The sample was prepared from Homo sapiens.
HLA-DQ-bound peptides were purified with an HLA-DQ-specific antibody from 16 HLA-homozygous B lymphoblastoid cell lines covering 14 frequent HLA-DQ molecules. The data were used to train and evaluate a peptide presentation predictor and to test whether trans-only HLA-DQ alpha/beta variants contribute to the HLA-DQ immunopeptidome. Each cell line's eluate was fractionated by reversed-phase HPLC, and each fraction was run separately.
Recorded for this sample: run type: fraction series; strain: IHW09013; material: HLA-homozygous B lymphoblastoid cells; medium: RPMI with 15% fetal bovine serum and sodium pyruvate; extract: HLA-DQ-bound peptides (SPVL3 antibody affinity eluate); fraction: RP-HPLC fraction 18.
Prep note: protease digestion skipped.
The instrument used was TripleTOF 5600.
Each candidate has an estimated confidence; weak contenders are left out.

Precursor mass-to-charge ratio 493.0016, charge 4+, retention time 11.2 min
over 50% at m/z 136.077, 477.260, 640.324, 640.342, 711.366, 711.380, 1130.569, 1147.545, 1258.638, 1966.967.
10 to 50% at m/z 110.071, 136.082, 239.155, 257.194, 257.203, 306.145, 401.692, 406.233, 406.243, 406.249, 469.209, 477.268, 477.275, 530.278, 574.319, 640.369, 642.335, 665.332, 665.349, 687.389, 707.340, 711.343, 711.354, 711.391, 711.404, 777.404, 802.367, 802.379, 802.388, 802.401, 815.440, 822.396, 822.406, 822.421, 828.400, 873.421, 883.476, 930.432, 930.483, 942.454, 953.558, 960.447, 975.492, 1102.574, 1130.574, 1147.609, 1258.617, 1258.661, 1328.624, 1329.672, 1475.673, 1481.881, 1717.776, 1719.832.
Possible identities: {"DRKMVGDVTGAQAYASTAK": "90%"}
Modifications: none
Elemental formula: C82H137N25O29S
Precursor mass error: +1.9 ppm
Cleavages seen: 7 of 18
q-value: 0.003
Observed mass: 1967.977 Da
Order taken from the database: D1-D7, V8-G10, S16-K19
Peak assignments: [(640.324, "y(6)"), (1130.569, "b(11)"), (711.366, "y(7)"), (136.077, "imm. Y"), (1329.672, "b(13)"), (477.268, "y(5)"), (406.233, "y(4)"), (711.354, "y(15)-NH3++"), (1258.617, "b(12)"), (1102.574, "a(11)"), (883.476, "b(8)-H2O"), (530.278, "b(10)++"), (802.388, "b(7)"), (822.396, "y(8)-NH3"), (1475.673, "b(14)-NH3"), (306.145, "int. AYA"), (665.332, "b(13)++"), (401.692, "b(7)++")]